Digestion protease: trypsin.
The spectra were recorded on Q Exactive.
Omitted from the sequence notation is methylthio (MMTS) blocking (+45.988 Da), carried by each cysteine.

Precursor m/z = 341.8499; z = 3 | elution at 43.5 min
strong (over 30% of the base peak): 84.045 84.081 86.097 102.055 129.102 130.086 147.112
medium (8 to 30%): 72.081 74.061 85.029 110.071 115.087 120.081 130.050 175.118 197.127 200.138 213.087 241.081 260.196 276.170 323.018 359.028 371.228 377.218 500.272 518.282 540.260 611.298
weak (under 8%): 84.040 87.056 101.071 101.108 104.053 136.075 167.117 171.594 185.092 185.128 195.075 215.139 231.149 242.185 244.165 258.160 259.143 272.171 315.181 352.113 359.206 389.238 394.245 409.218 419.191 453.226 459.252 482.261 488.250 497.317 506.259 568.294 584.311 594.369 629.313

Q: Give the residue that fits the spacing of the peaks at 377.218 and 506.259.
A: The distance between the peaks is 129.041, which fits the residue mass of glutamate (E), 129.043.

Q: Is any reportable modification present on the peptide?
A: Negative.

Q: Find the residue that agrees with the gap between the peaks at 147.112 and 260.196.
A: A difference of 113.084 is observed; it matches leucine or isoleucine (L/I), residue mass 113.084.

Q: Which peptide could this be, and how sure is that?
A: KFTEEELK (0.99)

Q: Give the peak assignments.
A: 84.081 imm(K-NH3) | 129.102 y1-H2O | 86.097 imm(L/I) | 102.055 imm(E) | 84.045 imm(E-H2O) | 147.112 y1 | 130.086 y1-NH3 | 260.196 y2 | 371.228 y3-H2O | 74.061 y1^2+ | 120.081 imm(F) | 276.170 b2 | 500.272 y4-H2O | 377.218 b3 | 518.282 y4 | 389.238 y3 | 506.259 b4 | 101.108 a1 | 258.160 b2-H2O | 259.143 b2-NH3 | 242.185 y2-H2O | 359.206 b3-H2O | 488.250 b4-H2O | 629.313 y5-H2O

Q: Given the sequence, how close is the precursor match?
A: A theoretical m/z of 341.8501 puts the error at -0.5 ppm.

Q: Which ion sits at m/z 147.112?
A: m/z 147.112 is assigned as y1, that is, the last residue (K), charge 1+.

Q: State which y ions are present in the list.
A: y1, y2, y3 and y4.